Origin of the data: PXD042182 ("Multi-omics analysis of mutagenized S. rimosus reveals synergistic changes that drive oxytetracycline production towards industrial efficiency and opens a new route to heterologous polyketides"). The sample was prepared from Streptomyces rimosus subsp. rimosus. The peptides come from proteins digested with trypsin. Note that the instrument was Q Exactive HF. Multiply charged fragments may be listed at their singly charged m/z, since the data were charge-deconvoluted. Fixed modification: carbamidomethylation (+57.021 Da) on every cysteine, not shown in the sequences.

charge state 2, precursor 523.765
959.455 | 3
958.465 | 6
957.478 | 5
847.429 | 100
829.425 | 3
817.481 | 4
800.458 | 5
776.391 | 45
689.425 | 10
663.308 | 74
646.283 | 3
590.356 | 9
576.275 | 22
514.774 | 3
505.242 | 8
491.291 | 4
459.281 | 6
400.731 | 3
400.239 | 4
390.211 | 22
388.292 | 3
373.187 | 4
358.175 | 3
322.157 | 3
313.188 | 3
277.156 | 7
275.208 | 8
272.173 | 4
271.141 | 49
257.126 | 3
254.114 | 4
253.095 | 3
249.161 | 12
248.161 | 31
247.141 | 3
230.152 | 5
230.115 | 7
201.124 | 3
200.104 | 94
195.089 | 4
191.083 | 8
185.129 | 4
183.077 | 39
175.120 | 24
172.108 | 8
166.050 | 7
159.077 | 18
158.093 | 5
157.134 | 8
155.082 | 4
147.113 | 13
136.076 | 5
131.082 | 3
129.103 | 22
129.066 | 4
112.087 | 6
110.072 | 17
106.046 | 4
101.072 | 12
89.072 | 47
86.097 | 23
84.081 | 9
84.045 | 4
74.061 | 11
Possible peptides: {"AQALSADQSR": "99%"}
Monoisotopic mass: 1045.5152 Da
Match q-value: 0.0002
Observed mass: 1045.515 Da
Residues whose order the peaks leave open: A1-Q2, Q8-S9
Fragment matches: {"y1 +R": 175.120, "y3 +QS": 390.211, "y4 +D": 505.242, "y5 +A": 576.275, "y6 +S": 663.308, "y7 +L": 776.391, "y8 +A": 847.429, "b2 +AQ": 200.104, "b3 +A": 271.141, "y1-17": 158.093, "y3-17": 373.187, "y6-17": 646.283, "y8-18": 829.425, "y9-18": 957.478, "y9-17": 958.465, "b2-17": 183.077, "b3-17": 254.114, "a2": 172.108, "SA-28 internal": 131.082, "AL-28 internal": 157.134, "SA internal": 159.077, "AL internal": 185.129, "LS internal": 201.124, "QAL internal": 313.188, "immonium Q-17": 84.045, "immonium L/I": 86.097, "immonium Q": 101.072, "immonium R-17": 112.087}